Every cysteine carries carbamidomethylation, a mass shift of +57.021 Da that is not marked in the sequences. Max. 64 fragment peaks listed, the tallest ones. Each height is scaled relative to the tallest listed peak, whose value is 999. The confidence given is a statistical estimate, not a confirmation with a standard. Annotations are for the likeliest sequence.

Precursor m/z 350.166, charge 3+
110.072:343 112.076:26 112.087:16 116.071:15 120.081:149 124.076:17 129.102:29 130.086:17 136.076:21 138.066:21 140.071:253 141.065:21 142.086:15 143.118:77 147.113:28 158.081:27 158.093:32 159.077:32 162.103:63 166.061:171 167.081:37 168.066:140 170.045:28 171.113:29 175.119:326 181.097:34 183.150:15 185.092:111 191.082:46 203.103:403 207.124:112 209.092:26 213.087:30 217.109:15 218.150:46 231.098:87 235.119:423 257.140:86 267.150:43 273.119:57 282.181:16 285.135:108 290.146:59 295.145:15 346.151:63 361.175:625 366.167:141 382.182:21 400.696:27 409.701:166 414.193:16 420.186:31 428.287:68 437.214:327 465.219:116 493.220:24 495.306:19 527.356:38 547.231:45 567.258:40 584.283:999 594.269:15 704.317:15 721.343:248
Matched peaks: 175.119 y1 +R, 290.146 y2 +D, 437.214 y3 +F, 584.283 y4 +F, 721.343 y5 +H, 361.175 y5(2+), 409.701 y6(2+) +P, 231.098 b2 +TE, 158.093 y1-17, 273.119 y2-17, 420.186 y3-17, 567.258 y4-17, 704.317 y5-17, 400.696 y6-18(2+), 465.219 y7-18(2+), 213.087 b2-18, 594.269 b5-18, 203.103 a2, 207.124 int(PH-28), 235.119 int(PH), 257.140 int(HF-28), 267.150 int(FF-28), 285.135 int(HF), 295.145 int(FF), 547.231 int(HFFD), 110.072 Imm-H, 112.087 Imm-R-17, 120.081 Imm-F
Possible sequences:
1) TEPHFFDR, 99%
Explained intensity: 74%
Bonds covered: 6 of 7
Measured neutral mass: 1047.476 Da
Residues the ladder does not order: T1-E2

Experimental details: The origin of the sample is Homo sapiens. Fragmented by HCD.